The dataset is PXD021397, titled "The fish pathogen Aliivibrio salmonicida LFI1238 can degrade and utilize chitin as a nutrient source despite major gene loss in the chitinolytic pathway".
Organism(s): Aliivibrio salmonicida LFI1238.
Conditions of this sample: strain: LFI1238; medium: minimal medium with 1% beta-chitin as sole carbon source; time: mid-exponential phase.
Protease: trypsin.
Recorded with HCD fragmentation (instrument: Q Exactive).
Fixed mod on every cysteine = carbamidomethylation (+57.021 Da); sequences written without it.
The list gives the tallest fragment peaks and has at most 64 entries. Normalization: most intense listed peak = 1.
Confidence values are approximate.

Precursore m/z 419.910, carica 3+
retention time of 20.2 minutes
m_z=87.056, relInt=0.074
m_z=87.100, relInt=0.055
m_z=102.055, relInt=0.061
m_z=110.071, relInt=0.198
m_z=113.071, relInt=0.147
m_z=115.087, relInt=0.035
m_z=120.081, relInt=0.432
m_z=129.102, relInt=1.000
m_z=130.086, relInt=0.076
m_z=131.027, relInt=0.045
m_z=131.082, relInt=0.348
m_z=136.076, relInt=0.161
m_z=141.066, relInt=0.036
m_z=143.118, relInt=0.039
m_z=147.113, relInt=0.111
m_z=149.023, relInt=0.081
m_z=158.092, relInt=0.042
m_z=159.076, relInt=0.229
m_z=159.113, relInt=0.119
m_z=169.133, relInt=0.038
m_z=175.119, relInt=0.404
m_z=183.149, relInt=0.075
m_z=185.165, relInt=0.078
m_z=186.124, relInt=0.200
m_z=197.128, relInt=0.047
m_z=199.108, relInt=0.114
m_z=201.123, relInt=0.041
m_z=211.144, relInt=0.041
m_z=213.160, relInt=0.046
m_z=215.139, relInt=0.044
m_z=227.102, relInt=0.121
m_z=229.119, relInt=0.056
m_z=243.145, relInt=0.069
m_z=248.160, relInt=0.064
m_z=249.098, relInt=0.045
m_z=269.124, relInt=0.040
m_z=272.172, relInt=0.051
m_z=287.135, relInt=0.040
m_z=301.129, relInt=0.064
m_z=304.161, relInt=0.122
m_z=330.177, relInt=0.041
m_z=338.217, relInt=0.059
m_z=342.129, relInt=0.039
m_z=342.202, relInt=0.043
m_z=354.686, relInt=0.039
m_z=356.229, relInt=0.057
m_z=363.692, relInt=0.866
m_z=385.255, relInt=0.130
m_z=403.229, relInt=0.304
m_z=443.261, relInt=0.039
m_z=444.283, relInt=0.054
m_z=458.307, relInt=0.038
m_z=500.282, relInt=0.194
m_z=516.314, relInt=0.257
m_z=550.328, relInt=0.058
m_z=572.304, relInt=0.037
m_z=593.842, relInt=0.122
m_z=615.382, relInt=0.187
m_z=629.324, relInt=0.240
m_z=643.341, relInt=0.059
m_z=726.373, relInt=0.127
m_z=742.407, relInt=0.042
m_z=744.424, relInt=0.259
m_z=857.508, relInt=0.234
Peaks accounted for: {"E immonium": 102.055, "a2": 131.082, "b2-H2O": 141.066, "y1-NH3": 158.092, "b2": 159.076, "y1": 175.119, "internal GGK": 243.145, "y2-NH3": 287.135, "y2": 304.161, "internal SGGK": 330.177, "internal LEV": 342.202, "internal GGKL": 356.229, "y3": 403.229, "y4": 516.314, "y10^2": 550.328, "y11^2": 593.842, "y5": 615.382, "b7": 643.341, "b8": 742.407, "y6": 744.424, "y7": 857.508}
Call: ASGGKLEVLVER
Match confidence: firm
Mods: none
Formula: C54H96N16O18
Calculated monoisotopic mass: 1256.7089 Da
Cleavages seen: 9 of 11